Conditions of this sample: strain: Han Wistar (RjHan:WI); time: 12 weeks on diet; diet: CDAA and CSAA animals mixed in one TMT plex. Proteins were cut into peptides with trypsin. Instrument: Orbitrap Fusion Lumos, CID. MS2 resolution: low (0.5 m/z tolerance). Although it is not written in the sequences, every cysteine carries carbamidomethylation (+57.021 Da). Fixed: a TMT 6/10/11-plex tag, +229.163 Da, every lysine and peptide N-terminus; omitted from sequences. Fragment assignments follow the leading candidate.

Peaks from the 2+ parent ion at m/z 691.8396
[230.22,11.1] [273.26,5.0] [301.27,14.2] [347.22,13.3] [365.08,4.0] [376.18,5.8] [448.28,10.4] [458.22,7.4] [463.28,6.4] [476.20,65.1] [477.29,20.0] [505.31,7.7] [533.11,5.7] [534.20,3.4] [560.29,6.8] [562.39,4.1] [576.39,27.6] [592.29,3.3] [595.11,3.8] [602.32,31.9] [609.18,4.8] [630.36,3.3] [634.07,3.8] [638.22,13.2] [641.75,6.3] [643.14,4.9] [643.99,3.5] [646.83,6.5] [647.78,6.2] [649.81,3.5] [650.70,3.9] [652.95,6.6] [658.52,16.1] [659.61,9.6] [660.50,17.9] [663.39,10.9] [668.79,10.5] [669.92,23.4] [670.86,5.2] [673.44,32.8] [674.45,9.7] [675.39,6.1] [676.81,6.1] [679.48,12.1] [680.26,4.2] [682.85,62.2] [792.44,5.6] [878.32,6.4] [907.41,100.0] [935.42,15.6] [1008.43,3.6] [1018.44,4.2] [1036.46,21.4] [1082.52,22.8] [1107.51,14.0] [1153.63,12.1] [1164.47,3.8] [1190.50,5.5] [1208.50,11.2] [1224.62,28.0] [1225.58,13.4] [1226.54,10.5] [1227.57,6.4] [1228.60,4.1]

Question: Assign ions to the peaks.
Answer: 907.41: b7 | 476.20: y4 | 682.85: parent-H2O++ | 673.44: b5-H2O | 1082.52: y10 | 1036.46: b8 | 935.42: y9 | 301.27: b1 | 1107.51: b9 | 347.22: y3 | 1208.50: b10 | 663.39: a5 | 448.28: b2 | 674.45: b5-H2O M+1 | 505.31: b3 | 458.22: y4-H2O | 878.32: y8 | 792.44: b6 | 1190.50: b10-H2O | 273.26: a1 | 1018.44: b8-H2O | 562.39: b4

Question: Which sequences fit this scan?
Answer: AFGGETDEATR (prob. 99%)

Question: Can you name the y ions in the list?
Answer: y3, y4, y8, y9 and y10.

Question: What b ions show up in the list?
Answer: b1, b2, b3, b4, b6, b7, b8, b9 and b10.

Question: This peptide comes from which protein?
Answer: Aldehyde dehydrogenase family 3 member A2 (Aldh3a2, P30839), residues 301 to 311.

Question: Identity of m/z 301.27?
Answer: Identity of m/z 301.27: b1 - the first residue (A), charge 1+.